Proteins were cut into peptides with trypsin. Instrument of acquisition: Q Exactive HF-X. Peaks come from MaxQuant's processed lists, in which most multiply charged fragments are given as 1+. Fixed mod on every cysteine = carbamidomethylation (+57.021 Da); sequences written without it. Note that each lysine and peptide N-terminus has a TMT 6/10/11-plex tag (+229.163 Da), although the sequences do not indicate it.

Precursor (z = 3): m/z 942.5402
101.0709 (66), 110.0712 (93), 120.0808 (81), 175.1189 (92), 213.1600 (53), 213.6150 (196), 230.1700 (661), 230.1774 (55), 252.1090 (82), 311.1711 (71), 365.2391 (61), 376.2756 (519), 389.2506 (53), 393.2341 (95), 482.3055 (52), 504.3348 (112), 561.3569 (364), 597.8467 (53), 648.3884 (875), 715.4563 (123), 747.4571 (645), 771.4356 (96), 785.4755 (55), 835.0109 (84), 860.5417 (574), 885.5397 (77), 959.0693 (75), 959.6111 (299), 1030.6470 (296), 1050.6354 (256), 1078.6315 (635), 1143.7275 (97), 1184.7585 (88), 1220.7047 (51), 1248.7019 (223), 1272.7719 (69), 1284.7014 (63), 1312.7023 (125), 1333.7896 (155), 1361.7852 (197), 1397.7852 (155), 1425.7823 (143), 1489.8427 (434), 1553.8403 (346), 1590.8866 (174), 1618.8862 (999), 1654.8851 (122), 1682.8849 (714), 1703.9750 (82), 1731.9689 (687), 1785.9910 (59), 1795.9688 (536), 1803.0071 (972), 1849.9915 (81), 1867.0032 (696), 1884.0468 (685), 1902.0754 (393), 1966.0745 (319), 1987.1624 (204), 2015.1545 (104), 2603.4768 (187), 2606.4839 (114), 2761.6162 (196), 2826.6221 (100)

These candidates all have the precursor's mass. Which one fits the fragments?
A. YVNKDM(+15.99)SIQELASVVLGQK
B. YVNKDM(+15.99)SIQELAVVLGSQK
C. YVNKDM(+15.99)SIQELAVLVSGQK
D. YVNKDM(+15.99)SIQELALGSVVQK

Best fit: C

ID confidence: 99%
Peak assignments: Imm-Q at 101.0709, internal VL at 213.1600, whole tag at 230.1700, a1 at 365.2391, y1 at 376.2756, b1 at 393.2341, b4++ at 482.3055, y2 at 504.3348, y3 at 561.3569, y4 at 648.3884, y5 at 747.4571, y6 at 860.5417, y7 at 959.6111, y8 at 1030.6470, a5 at 1050.6354, b5 at 1078.6315, y9 at 1143.7275, b7-CH4SO at 1248.7019, y10 at 1272.7719, a7 at 1284.7014, b7 at 1312.7023, b8-CH4SO at 1361.7852, a8 at 1397.7852, b8 at 1425.7823, b9-CH4SO at 1489.8427, b9 at 1553.8403, b10-CH4SO at 1618.8862, a10 at 1654.8851, b10 at 1682.8849, b11-CH4SO at 1731.9689, b11 at 1795.9688, b12-CH4SO at 1803.0071, b12-NH3 at 1849.9915, b12 at 1867.0032, b13-CH4SO at 1902.0754, b13 at 1966.0745, b14-CH4SO at 2015.1545